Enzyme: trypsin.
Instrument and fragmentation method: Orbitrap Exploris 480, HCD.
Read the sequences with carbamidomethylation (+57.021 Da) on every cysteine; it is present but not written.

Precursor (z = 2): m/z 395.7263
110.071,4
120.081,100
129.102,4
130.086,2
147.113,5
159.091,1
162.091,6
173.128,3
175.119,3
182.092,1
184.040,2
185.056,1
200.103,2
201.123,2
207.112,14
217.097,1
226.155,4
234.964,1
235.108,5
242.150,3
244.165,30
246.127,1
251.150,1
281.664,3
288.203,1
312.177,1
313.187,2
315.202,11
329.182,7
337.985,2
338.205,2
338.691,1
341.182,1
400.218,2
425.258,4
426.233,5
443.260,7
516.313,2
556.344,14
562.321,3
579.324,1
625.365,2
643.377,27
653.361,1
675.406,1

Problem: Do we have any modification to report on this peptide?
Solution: No, none to report.

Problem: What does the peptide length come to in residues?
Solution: Peptide length = 7 residues.

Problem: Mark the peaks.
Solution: 120.081 imm(F), 244.165 y2, 643.377 y6, 207.112 a2, 556.344 y5, 315.202 y3, 329.182 internal SIQ, 443.260 y4, 235.108 b2, 147.113 y1, 426.233 y4-NH3, 226.155 y2-H2O, 129.102 y1-H2O, 173.128 internal SI-CO, 242.150 internal IQ, 200.103 internal QA, 400.218 internal SIQA, 201.123 internal SI, 130.086 y1-NH3, 625.365 y6-H2O, 313.187 y6-H2O^2+, 217.097 b2-H2O

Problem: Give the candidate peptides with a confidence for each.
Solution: FSIQAPK, confident, 99%